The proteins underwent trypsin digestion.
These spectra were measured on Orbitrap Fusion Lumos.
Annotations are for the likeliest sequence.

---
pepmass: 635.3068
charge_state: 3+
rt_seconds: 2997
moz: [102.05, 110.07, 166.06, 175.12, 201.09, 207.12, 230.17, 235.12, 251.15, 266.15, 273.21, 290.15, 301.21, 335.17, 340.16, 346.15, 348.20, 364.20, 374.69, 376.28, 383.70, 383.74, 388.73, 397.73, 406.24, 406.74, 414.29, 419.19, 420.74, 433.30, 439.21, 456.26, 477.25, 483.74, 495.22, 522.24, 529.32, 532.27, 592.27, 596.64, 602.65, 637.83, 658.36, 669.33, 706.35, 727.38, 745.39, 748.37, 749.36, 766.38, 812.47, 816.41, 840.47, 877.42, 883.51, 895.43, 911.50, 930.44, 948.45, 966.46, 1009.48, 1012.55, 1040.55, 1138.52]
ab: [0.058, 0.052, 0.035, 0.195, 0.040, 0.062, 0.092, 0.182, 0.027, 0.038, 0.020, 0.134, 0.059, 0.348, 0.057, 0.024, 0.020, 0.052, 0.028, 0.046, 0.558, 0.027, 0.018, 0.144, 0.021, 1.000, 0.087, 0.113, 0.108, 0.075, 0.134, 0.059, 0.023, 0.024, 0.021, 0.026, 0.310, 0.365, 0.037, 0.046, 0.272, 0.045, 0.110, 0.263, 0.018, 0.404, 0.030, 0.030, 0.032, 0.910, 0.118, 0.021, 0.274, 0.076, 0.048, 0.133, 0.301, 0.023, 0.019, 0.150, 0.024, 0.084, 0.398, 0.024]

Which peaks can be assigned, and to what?
175.12: y1, 290.15: y2, 419.19: y3, 532.27: y4, 669.33: y5, 335.17: y5++, 766.38: y6, 383.70: y6++, 895.43: y7, 966.46: y8, 483.74: y8++, 301.21: b1, 414.29: b2, 529.32: b3, 658.36: b4, 1009.48: b7, 1138.52: b8, 748.37: y6-H2O, 749.36: y6-NH3, 374.69: y6-H2O++, 877.42: y7-H2O, 439.21: y7-H2O++, 948.45: y8-H2O, 727.38: b5-H3PO4, 840.47: b6-H3PO4, 911.50: b7-H3PO4, 1040.55: b8-H3PO4, 637.83: b10-H3PO4++, 816.41: b13-H3PO4++, 273.21: a1, 602.65: precursor-H3PO4+++, 201.09: int. AE, 207.12: int. PH-CO, 235.12: int. PH, 251.15: int. HL, 348.20: int. PHL, 477.25: int. EPHL, 495.22: int. HLED, 592.27: int. PHLED, 102.05: imm E, 110.07: imm H, 230.17: whole tag

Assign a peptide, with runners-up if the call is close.
(tmt)-ALDES(ph)LAEPHLEDR, confident